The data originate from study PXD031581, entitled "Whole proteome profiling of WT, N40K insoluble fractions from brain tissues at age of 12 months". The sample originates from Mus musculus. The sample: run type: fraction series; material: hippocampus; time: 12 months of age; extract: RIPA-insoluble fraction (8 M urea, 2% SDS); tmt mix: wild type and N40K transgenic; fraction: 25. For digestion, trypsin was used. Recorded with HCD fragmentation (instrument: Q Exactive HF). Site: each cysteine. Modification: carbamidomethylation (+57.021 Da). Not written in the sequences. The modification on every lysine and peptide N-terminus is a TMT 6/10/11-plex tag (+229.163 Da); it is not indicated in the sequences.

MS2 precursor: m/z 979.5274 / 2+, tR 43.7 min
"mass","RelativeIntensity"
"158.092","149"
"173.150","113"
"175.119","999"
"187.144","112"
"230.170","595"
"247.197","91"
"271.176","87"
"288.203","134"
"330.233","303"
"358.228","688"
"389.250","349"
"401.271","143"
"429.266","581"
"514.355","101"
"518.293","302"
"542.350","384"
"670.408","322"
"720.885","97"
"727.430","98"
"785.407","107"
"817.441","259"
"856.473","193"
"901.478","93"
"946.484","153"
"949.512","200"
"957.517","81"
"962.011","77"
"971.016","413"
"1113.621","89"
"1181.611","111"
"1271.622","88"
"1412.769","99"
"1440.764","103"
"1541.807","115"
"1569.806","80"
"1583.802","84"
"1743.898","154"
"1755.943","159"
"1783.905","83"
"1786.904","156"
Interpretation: QALQGEREGLEETLR (near certain)
Modified residues: only the fixed ones
Formula: C79[13C]4H141N24[15N]O29
Monoisotopic mass: 1957.0432 Da
Mass error: -1.5 ppm
Backbone bonds with an ion: 12 of 14
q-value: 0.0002
Protein: Neurofilament light polypeptide (Nefl, P08551)
Position in protein: 158-172
Taxon: Mus musculus
Measured neutral mass: 1957.040 Da
Ions assigned: 158.092 is y1-NH3 | 175.119 is y1 | 230.170 is tag ion | 271.176 is y2-NH3 | 288.203 is y2 | 330.233 is a1 | 358.228 is b1 | 389.250 is y3 | 401.271 is a2 | 429.266 is b2 | 514.355 is a3 | 518.293 is y4 | 542.350 is b3 | 670.408 is b4 | 720.885 is b11(2+) | 727.430 is b5 | 785.407 is b12(2+) | 817.441 is y7 | 856.473 is b6 | 946.484 is y8 | 971.016 is precursor-NH3(2+) | 1181.611 is b9-NH3 | 1271.622 is y11-NH3 | 1412.769 is a11 | 1440.764 is b11 | 1541.807 is a12 | 1569.806 is b12 | 1583.802 is y14-NH3